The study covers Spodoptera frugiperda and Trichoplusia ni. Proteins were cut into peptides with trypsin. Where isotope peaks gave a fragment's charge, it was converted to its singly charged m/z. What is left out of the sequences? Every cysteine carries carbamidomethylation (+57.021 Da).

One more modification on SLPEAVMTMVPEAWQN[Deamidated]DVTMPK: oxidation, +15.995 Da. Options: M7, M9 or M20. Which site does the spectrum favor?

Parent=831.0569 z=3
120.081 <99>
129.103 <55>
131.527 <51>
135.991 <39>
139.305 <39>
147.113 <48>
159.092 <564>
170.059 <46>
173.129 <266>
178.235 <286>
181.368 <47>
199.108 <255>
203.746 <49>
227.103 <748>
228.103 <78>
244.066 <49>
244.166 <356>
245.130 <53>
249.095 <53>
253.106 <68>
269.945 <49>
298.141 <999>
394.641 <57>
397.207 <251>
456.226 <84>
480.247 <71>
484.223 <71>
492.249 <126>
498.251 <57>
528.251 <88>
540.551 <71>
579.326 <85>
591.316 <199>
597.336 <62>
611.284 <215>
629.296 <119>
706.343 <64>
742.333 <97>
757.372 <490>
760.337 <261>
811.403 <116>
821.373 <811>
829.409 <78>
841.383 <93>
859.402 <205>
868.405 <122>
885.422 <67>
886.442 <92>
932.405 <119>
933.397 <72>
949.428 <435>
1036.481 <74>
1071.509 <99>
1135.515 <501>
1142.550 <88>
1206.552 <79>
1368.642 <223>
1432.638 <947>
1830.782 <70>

M20 accounts for y7 at 821.373, y9 at 1135.515 and y12 at 1432.638, which M9 cannot do. A modification at M20 accounts for y7 at 821.373, y9 at 1135.515 and y12 at 1432.638, whereas one at M7 does not. So it is M20: SLPEAVMTMVPEAWQN[Deamidated]DVTM[Oxidation]PK.

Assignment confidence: strong
Peak annotations: 298.14 int. PEA, 1432.64 y12, 821.37 y7, 227.10 int. PE, 159.09 immonium W, 1135.52 y9, 757.37 y7-CH4SO, 949.43 y8, 244.17 y2, 173.13 a2, 199.11 int. PE-CO, 397.21 int. PEAV, 1368.64 y12-CH4SO, 591.32 y5, 492.25 y4, 932.41 y8-NH3, 629.30 int. PEAVMT, 811.40 b8-H2O, 1071.51 y9-CH4SO, 528.25 int. PEAVM, 1142.55 y10-CH4SO, 1206.55 y10, 228.10 int. PE iso1, 829.41 b8, 480.25 b5-H2O, 706.34 y6, 498.25 b5, 129.10 y1-H2O, 147.11 y1